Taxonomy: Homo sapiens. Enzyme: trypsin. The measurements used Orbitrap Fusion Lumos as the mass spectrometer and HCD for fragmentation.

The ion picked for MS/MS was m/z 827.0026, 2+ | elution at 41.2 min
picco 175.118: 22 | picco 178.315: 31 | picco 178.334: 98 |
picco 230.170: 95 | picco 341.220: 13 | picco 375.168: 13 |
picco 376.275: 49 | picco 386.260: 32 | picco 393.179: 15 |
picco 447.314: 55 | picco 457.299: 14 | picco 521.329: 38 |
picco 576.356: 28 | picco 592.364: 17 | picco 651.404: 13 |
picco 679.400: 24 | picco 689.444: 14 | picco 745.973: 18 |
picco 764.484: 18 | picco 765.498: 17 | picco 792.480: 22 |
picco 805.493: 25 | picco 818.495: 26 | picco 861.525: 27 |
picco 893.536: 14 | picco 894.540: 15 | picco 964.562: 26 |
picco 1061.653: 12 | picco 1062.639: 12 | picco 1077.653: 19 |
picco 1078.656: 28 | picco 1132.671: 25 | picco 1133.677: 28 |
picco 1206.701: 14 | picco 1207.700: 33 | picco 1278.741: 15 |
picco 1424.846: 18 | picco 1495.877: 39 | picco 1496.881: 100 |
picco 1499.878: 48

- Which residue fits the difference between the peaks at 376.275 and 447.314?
  The gap comes to 71.039. The residue that fits is alanine (A), residue mass 71.037.

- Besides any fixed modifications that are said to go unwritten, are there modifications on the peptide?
  Yes, the following: a TMT 6/10/11-plex tag on K2 and a TMT 6/10/11-plex tag on K11.

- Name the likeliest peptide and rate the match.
  YK[TMT6plex]ASITALEAK[TMT6plex] (confidence 0.99)

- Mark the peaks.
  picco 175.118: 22 unassigned | picco 178.315: 31 unassigned | picco 178.334: 98 unassigned |
picco 230.170: 95 cleaved tag | picco 341.220: 13 unassigned | picco 375.168: 13 unassigned |
picco 376.275: 49 y(1) | picco 386.260: 32 unassigned | picco 393.179: 15 unassigned |
picco 447.314: 55 y(2) | picco 457.299: 14 unassigned | picco 521.329: 38 b(2) |
picco 576.356: 28 y(3) | picco 592.364: 17 b(3) | picco 651.404: 13 a(4) |
picco 679.400: 24 b(4) | picco 689.444: 14 y(4) | picco 745.973: 18 unassigned |
picco 764.484: 18 a(5) | picco 765.498: 17 unassigned | picco 792.480: 22 b(5) |
picco 805.493: 25 unassigned | picco 818.495: 26 prec-NH3 2+ | picco 861.525: 27 y(6) |
picco 893.536: 14 b(6) | picco 894.540: 15 b(6) isotope | picco 964.562: 26 b(7) |
picco 1061.653: 12 y(8) | picco 1062.639: 12 unassigned | picco 1077.653: 19 b(8) |
picco 1078.656: 28 unassigned | picco 1132.671: 25 y(9) | picco 1133.677: 28 y(9) isotope |
picco 1206.701: 14 b(9) | picco 1207.700: 33 unassigned | picco 1278.741: 15 unassigned |
picco 1424.846: 18 unassigned | picco 1495.877: 39 unassigned | picco 1496.881: 100 unassigned |
picco 1499.878: 48 unassigned